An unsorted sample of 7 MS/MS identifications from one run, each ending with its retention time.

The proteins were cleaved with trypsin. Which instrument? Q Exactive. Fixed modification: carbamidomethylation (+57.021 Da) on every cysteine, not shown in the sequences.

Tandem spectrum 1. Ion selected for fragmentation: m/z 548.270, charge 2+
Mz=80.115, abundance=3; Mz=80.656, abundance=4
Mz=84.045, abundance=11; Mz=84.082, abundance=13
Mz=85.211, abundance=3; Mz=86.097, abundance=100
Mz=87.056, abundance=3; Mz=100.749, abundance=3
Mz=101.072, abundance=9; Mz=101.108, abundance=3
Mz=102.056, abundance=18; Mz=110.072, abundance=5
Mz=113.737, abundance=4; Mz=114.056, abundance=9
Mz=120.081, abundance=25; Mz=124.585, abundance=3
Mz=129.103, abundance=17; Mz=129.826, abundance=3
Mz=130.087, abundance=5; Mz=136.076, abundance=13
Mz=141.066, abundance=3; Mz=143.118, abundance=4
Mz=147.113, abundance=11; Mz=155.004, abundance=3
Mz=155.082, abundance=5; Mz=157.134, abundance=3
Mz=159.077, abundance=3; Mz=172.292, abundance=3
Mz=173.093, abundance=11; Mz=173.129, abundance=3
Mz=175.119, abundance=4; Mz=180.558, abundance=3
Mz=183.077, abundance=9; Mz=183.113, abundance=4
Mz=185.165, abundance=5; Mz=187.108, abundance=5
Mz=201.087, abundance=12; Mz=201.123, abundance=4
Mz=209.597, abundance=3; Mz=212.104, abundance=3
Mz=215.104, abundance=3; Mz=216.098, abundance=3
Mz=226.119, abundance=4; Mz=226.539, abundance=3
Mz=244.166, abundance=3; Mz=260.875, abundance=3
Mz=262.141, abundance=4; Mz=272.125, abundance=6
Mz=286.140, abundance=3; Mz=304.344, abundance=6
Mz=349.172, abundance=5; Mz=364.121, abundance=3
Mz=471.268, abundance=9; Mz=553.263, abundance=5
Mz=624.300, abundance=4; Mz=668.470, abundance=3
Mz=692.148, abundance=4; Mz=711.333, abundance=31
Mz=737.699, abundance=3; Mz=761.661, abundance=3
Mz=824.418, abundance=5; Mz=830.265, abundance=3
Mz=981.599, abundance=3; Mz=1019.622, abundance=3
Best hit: EAALSAGFSDK
Probability: 0.99
Fragment assignments:
| m/z | ion |
|---|---|
| 147.113 | y1 |
| 262.141 | y2 |
| 349.172 | y3 |
| 553.263 | y5 |
| 624.300 | y6 |
| 711.333 | y7 |
| 824.418 | y8 |
| 201.087 | b2 |
| 272.125 | b3 |
| 129.103 | y1-H2O |
| 130.087 | y1-NH3 |
| 183.077 | b2-H2O |
| 102.056 | a1 |
| 173.093 | a2 |
| 141.066 | int SA-H2O |
| 159.077 | int SA |
| 173.129 | int LS-CO |
| 183.113 | int LS-H2O |
| 201.123 | int LS |
| 216.098 | int SAG |
| 84.045 | Imm-E-H2O |
| 84.082 | Imm-K-NH3 |
| 86.097 | Imm-L/I |
| 101.108 | Imm-K |
| 120.081 | Imm-F |
Recorded at 45.6 min

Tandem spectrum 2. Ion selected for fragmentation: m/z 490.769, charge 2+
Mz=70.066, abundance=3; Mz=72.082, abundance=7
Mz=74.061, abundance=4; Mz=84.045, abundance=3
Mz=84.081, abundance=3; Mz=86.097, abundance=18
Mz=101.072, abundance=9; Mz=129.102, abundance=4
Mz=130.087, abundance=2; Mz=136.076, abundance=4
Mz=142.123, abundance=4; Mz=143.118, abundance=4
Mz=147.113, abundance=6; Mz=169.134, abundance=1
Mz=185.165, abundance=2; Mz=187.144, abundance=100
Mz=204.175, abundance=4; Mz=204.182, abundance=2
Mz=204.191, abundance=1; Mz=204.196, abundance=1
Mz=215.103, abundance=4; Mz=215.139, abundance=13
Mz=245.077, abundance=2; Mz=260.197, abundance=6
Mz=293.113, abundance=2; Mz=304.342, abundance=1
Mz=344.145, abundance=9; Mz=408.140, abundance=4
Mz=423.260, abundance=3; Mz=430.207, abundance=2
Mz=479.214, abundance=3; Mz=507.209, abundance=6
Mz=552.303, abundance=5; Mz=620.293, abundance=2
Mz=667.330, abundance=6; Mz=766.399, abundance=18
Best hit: TIVDEYIK
Probability: 0.99
Fragment assignments:
| m/z | ion |
|---|---|
| 147.113 | y1 |
| 260.197 | y2 |
| 423.260 | y3 |
| 552.303 | y4 |
| 667.330 | y5 |
| 766.399 | y6 |
| 215.139 | b2 |
| 129.102 | y1-H2O |
| 130.087 | y1-NH3 |
| 74.061 | a1 |
| 187.144 | a2 |
| 215.103 | int VD |
| 245.077 | int DE |
| 293.113 | int EY |
| 344.145 | int VDE |
| 408.140 | int DEY |
| 507.209 | int VDEY |
| 72.082 | Imm-V |
| 84.045 | Imm-E-H2O |
| 84.081 | Imm-K-NH3 |
| 86.097 | Imm-L/I |
| 136.076 | Imm-Y |
Recorded at 58.7 min

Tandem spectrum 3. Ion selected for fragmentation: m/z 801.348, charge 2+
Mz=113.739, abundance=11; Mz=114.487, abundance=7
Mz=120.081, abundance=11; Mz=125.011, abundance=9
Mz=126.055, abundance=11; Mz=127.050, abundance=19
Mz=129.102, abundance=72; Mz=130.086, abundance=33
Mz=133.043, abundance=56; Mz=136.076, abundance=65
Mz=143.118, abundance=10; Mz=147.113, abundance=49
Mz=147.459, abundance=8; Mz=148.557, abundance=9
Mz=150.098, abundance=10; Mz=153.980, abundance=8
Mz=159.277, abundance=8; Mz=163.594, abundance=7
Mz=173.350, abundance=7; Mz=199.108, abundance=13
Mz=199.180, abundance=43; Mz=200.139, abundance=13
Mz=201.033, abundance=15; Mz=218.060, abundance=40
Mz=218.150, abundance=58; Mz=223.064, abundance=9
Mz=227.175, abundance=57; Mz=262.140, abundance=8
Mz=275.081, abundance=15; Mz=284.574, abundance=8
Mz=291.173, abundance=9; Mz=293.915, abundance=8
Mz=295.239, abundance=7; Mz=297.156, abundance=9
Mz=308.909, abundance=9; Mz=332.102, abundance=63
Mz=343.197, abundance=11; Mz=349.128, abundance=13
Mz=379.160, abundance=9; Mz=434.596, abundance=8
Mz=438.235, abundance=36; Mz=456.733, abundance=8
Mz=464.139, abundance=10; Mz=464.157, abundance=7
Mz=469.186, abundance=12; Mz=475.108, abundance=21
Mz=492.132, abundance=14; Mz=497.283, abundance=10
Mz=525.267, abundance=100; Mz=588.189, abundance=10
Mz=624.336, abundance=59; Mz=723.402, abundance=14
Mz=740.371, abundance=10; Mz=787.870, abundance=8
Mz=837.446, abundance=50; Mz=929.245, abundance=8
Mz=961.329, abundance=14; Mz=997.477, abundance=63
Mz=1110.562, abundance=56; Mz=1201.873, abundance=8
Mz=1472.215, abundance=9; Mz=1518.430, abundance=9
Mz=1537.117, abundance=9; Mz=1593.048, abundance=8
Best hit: CGNCLCNVVSGYAK
Probability: 0.99
Fragment assignments:
| m/z | ion |
|---|---|
| 147.113 | y1 |
| 218.150 | y2 |
| 438.235 | y4 |
| 525.267 | y5 |
| 624.336 | y6 |
| 723.402 | y7 |
| 837.446 | y8 |
| 997.477 | y9 |
| 1110.562 | y10 |
| 218.060 | b2 |
| 332.102 | b3 |
| 492.132 | b4 |
| 129.102 | y1-H2O |
| 130.086 | y1-NH3 |
| 200.139 | y2-H2O |
| 475.108 | b4-NH3 |
| 588.189 | b5-NH3 |
| 961.329 | b8-NH3 |
| 133.043 | a1 |
| 464.139 | a4 |
| 275.081 | int NC |
| 343.197 | int VVSG |
| 379.160 | int SGYA |
| 136.076 | Imm-Y |
Recorded at 61.1 min

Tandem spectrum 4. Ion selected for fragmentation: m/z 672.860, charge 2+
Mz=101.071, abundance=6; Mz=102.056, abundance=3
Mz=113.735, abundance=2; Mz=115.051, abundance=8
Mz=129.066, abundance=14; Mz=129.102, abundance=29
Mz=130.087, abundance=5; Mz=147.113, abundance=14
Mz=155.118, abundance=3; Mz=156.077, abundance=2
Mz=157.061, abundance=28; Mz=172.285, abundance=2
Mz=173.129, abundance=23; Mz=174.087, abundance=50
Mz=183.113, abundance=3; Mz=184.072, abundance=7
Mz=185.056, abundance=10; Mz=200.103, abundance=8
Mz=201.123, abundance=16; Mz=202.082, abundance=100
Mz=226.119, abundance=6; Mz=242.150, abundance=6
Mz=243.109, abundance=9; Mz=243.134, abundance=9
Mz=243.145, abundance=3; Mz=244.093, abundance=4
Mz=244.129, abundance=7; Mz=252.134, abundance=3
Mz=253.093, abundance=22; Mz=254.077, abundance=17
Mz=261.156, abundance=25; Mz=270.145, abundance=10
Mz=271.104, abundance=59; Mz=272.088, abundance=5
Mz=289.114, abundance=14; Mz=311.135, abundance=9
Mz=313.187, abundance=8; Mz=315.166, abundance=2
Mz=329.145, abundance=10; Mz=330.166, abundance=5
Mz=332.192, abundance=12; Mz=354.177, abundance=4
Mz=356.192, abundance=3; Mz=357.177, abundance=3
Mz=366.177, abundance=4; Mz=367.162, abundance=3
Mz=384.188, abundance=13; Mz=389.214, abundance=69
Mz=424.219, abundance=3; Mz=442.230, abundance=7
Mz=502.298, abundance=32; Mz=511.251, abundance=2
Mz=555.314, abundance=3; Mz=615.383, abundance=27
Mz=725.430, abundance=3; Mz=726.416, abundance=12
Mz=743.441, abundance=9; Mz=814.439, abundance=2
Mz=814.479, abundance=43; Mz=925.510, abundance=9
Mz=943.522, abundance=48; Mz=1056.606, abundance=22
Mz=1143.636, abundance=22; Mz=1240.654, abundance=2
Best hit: NSSLEAQLLGANK
Probability: 0.99
Fragment assignments:
| m/z | ion |
|---|---|
| 147.113 | y1 |
| 261.156 | y2 |
| 332.192 | y3 |
| 389.214 | y4 |
| 502.298 | y5 |
| 615.383 | y6 |
| 743.441 | y7 |
| 814.479 | y8 |
| 943.522 | y9 |
| 1056.606 | y10 |
| 1143.636 | y11 |
| 202.082 | b2 |
| 289.114 | b3 |
| 129.102 | y1-H2O |
| 130.087 | y1-NH3 |
| 243.145 | y2-H2O |
| 244.129 | y2-NH3 |
| 315.166 | y3-NH3 |
| 726.416 | y7-NH3 |
| 925.510 | y9-H2O |
| 184.072 | b2-H2O |
| 185.056 | b2-NH3 |
| 271.104 | b3-H2O |
| 272.088 | b3-NH3 |
| 384.188 | b4-H2O |
| 174.087 | a2 |
| 129.066 | int GA |
| 173.129 | int SL-CO |
| 183.113 | int SL-H2O |
| 200.103 | int AQ |
| 201.123 | int SL |
| 242.150 | int QL |
| 243.109 | int GAN |
| 243.134 | int LE |
| 311.135 | int EAQ-H2O |
| 313.187 | int AQL |
| 329.145 | int EAQ |
| 330.166 | int SLE |
| 356.192 | int LGAN |
| 442.230 | int LEAQ |
| 101.071 | Imm-Q |
| 102.056 | Imm-E |
Recorded at 65.0 min

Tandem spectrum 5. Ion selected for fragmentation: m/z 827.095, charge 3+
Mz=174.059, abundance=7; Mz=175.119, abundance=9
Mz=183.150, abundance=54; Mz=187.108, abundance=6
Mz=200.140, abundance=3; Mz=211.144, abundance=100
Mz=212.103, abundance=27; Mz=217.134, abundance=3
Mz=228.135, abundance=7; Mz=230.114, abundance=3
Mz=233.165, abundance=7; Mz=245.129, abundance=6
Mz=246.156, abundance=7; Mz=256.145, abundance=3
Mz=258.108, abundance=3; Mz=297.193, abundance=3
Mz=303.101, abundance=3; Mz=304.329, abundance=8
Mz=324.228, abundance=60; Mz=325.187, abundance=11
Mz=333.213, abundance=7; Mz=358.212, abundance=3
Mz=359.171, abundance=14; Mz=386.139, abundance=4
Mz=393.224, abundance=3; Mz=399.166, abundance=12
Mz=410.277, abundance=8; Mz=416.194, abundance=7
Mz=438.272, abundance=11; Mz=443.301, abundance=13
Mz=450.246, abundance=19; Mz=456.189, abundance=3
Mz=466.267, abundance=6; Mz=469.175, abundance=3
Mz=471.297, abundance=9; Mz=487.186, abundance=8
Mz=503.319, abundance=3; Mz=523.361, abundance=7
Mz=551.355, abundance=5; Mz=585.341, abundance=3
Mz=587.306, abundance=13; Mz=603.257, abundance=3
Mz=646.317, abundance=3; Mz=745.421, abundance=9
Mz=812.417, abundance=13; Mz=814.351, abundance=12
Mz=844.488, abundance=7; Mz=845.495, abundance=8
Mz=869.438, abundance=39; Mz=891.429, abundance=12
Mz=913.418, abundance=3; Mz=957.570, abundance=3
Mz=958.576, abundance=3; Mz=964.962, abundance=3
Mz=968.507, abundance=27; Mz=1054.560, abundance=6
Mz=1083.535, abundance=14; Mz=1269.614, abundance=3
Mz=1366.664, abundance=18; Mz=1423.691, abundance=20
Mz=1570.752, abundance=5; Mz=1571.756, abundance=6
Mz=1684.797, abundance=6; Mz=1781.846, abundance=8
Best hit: GGIPLIFPNFGPWDVGPQHGFAR
Probability: 0.99
Fragment assignments:
| m/z | ion |
|---|---|
| 175.119 | y1 |
| 246.156 | y2 |
| 393.224 | y3 |
| 450.246 | y4 |
| 587.306 | y5 |
| 812.417 | y7 |
| 869.438 | y8 |
| 968.507 | y9 |
| 1083.535 | y10 |
| 1269.614 | y11 |
| 1366.664 | y12 |
| 1423.691 | y13 |
| 1570.752 | y14 |
| 1684.797 | y15 |
| 1781.846 | y16 |
| 891.429 | y16²⁺ |
| 964.962 | y17²⁺ |
| 228.135 | b3 |
| 325.187 | b4 |
| 438.272 | b5 |
| 551.355 | b6 |
| 200.140 | a3 |
| 297.193 | a4 |
| 410.277 | a5 |
| 523.361 | a6 |
| 324.228 | int IPL |
| 358.212 | int IFP |
| 359.171 | int FPN |
| 399.166 | int PWD |
| 416.194 | int PNFG |
| 456.189 | int GPWD |
| 471.297 | int PLIF |
| 1571.756 | y14 13C |
Recorded at 104.9 min

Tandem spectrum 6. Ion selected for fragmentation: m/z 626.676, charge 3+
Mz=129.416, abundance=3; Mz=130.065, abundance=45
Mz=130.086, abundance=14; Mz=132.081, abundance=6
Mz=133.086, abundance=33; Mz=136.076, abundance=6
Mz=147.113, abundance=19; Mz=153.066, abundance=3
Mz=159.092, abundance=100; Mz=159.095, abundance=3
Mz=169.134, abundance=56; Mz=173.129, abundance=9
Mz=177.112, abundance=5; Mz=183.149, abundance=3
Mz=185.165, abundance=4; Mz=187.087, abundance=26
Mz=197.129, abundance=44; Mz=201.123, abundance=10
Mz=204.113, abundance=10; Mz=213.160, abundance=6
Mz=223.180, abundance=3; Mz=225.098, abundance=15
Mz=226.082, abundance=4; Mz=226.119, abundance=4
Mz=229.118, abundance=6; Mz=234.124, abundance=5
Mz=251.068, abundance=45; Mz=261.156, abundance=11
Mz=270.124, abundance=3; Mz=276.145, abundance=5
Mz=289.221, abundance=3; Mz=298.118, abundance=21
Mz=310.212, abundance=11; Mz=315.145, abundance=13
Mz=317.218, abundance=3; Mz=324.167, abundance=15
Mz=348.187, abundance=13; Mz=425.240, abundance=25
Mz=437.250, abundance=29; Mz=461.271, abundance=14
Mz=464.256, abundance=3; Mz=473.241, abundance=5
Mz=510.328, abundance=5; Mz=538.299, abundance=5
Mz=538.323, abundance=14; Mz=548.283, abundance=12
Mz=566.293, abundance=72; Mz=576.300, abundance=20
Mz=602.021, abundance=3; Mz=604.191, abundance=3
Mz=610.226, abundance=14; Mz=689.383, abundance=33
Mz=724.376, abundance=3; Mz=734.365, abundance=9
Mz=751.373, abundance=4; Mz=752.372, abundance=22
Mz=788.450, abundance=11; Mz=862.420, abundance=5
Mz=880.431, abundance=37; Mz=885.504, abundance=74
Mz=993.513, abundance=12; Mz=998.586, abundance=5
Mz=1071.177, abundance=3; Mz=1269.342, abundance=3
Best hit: HSVLEWQLPVIDLSNK
Probability: 0.99
Fragment assignments:
| m/z | ion |
|---|---|
| 147.113 | y1 |
| 261.156 | y2 |
| 348.187 | y3 |
| 461.271 | y4 |
| 576.300 | y5 |
| 689.383 | y6 |
| 788.450 | y7 |
| 885.504 | y8 |
| 998.586 | y9 |
| 225.098 | b2 |
| 324.167 | b3 |
| 437.250 | b4 |
| 566.293 | b5 |
| 752.372 | b6 |
| 880.431 | b7 |
| 993.513 | b8 |
| 130.086 | y1-NH3 |
| 548.283 | b5-H2O |
| 734.365 | b6-H2O |
| 862.420 | b7-H2O |
| 538.299 | a5 |
| 724.376 | a6 |
| 169.134 | int PV-CO |
| 173.129 | int LS-CO |
| 185.165 | int VL-CO |
| 197.129 | int PV |
| 201.123 | int LS |
| 213.160 | int VL |
| 229.118 | int ID |
| 310.212 | int LPV |
| 315.145 | int WQ |
| 425.240 | int PVID |
| 538.323 | int PVIDL |
| 159.092 | Imm-W |
Recorded at 92.0 min

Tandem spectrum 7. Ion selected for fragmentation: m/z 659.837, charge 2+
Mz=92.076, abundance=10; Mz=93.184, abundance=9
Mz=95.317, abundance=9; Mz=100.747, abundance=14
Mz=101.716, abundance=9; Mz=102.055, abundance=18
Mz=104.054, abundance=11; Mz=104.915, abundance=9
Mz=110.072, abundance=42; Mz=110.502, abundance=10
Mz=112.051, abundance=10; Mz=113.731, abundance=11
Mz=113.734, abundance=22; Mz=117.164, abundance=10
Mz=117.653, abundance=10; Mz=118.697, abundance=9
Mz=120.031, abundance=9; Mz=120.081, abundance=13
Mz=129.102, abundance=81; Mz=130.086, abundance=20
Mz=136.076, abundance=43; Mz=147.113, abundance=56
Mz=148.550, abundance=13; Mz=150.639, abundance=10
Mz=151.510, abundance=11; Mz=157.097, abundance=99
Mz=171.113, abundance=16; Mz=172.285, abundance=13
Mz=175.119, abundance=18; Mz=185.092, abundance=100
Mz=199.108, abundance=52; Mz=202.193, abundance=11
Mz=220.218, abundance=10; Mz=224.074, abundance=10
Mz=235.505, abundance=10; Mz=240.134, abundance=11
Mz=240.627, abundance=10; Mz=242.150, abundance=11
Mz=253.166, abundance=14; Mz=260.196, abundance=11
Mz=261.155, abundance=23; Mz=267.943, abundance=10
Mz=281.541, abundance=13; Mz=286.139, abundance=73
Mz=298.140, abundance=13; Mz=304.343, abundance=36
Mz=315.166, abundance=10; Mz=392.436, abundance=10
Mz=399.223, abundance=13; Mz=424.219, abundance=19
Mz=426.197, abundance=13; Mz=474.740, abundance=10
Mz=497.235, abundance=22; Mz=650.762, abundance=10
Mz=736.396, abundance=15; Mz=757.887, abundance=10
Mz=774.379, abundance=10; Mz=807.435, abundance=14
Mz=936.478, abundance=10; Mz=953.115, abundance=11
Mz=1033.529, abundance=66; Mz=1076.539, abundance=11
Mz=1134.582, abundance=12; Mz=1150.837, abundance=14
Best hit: SPTPEAQAIYNK
Probability: 0.99
Fragment assignments:
| m/z | ion |
|---|---|
| 147.113 | y1 |
| 261.155 | y2 |
| 424.219 | y3 |
| 736.396 | y6 |
| 807.435 | y7 |
| 936.478 | y8 |
| 1033.529 | y9 |
| 1134.582 | y10 |
| 185.092 | b2 |
| 286.139 | b3 |
| 129.102 | y1-H2O |
| 130.086 | y1-NH3 |
| 157.097 | a2 |
| 171.113 | int PT-CO |
| 199.108 | int PT |
| 298.140 | int PEA |
| 426.197 | int PEAQ |
| 497.235 | int PEAQA |
| 102.055 | Imm-E |
| 136.076 | Imm-Y |
Recorded at 40.8 min